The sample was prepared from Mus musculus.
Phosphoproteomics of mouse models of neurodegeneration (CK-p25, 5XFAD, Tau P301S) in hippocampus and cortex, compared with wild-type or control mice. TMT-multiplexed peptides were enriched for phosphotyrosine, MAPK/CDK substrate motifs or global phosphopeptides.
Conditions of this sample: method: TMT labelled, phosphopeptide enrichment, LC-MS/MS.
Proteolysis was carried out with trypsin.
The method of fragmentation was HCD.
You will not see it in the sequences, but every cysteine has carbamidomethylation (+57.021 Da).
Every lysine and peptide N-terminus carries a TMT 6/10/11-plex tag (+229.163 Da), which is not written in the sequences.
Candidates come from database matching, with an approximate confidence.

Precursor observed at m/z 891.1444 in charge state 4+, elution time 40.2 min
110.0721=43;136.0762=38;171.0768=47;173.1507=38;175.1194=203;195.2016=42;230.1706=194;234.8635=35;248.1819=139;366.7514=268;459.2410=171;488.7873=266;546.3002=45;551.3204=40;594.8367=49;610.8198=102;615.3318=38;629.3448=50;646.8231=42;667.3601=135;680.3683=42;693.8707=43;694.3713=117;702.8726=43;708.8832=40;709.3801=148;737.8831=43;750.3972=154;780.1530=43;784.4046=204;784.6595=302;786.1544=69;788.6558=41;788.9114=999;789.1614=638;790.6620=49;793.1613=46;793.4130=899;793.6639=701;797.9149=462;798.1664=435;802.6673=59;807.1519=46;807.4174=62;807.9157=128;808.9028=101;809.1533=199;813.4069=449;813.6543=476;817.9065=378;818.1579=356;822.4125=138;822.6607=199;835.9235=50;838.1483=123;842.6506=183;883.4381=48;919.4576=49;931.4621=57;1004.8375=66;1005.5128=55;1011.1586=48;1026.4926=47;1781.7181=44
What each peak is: y1 +R 175.1194, y4^2+ +TKV 366.7514, y6^2+ +ED 488.7873, y7^2+ +D 546.3002, y8^2+ +E 610.8198, y9^2+ +I 667.3601, b2 +ND 459.2410, b4 +GV 615.3318, b6^2+ +KE 551.3204, b7^2+ +S 594.8367, y10-H3PO4^2+ 708.8832, b8-H3PO4^2+ 629.3448, b9-H3PO4^2+ 693.8707, whole tag 230.1706
Candidates:
1. NDGVKESS(ph)ES(ph)TNT(ph)T(ph)IEDEDTKVR | doubtful, 30%
2. NDGVKESS(ph)EST(ph)NT(ph)T(ph)IEDEDTKVR | doubtful, 20%
3. NDGVKESS(ph)ES(ph)T(ph)NTT(ph)IEDEDTKVR | doubtful, 20%
Too few site-determining ions to place the modification firmly.